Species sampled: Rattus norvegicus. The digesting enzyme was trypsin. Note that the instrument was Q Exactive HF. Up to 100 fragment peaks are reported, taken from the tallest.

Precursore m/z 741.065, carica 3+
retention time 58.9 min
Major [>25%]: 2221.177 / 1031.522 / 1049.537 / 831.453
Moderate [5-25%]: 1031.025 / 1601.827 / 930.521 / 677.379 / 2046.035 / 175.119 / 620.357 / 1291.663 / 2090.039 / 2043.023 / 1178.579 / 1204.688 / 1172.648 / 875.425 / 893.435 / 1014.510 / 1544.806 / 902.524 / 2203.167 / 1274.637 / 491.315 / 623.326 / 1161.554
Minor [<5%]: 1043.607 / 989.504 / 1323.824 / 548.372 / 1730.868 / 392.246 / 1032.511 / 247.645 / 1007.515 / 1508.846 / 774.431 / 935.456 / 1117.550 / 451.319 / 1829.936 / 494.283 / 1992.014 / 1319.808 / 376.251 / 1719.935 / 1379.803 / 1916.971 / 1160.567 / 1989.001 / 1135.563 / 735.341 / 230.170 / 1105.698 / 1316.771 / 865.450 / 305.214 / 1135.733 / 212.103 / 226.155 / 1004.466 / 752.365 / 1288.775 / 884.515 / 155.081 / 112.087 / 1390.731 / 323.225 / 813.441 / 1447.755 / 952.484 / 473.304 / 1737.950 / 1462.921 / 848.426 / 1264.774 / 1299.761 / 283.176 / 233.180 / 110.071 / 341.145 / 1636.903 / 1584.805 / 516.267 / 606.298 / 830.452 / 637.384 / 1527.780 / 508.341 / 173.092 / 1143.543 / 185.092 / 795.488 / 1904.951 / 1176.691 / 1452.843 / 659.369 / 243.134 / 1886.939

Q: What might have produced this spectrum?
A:
1. [TMTpro]-SVEGPGVLEPSLEEYRR (confidence 0.99)

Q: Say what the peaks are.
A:
112.087 immonium R-NH3
155.081 GP internal
175.119 y(1)
185.092 PS internal
212.103 GPG internal
243.134 LE internal
247.645 y(3)++
305.214 whole tag
341.145 EGPG internal
392.246 b(1)
473.304 b(2)-H2O
491.315 b(2)
494.283 y(3)
516.267 y(8)-H2O++
606.298 y(4)-NH3
620.357 b(3)
623.326 y(4)
659.369 b(4)-H2O
677.379 b(4)
735.341 y(5)-NH3
752.365 y(5)
774.431 b(5)
813.441 b(6)-H2O
831.453 b(6)
848.426 y(6)-NH3
865.450 y(6)
902.524 a(7)
930.521 b(7)
935.456 y(7)-NH3
952.484 y(7)
1031.522 y(8)-H2O
1032.511 y(8)-NH3
1043.607 b(8)
1049.537 y(8)
1160.567 y(9)-H2O
1161.554 y(9)-NH3
1172.648 b(9)
1178.579 y(9)
1274.637 y(10)-NH3
1291.663 y(10)
1390.731 y(11)
1447.755 y(12)
1527.780 y(13)-NH3
1544.806 y(13)
1584.805 y(14)-NH3
1601.827 y(14)
1730.868 y(15)
1829.936 y(16)
2221.177 p

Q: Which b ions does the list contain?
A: b1, b2, b3, b4, b5, b6, b7, b8 and b9.